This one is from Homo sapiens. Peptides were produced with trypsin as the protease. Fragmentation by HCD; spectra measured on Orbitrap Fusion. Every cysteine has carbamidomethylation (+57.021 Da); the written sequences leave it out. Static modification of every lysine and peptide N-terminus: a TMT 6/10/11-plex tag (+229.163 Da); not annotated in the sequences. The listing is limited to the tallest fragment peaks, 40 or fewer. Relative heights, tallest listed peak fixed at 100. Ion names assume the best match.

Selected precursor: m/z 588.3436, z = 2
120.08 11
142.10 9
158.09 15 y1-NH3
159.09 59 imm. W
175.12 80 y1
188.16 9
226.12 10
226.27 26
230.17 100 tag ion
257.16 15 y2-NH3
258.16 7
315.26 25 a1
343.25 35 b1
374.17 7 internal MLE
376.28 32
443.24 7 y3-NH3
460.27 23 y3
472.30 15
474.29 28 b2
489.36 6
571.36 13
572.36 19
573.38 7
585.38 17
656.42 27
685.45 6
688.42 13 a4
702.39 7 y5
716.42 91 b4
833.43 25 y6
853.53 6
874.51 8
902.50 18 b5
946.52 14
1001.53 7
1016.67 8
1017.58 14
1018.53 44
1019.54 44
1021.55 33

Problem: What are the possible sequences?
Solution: LMLEWVR
Estimated probability: 95%

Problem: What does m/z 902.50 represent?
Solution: m/z 902.50 is assigned as b5, that is, the first 5 residues (LMLEW), charge 1+.

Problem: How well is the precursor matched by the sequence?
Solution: Taking 588.3440 as the calculated m/z, the error equals -0.8 ppm.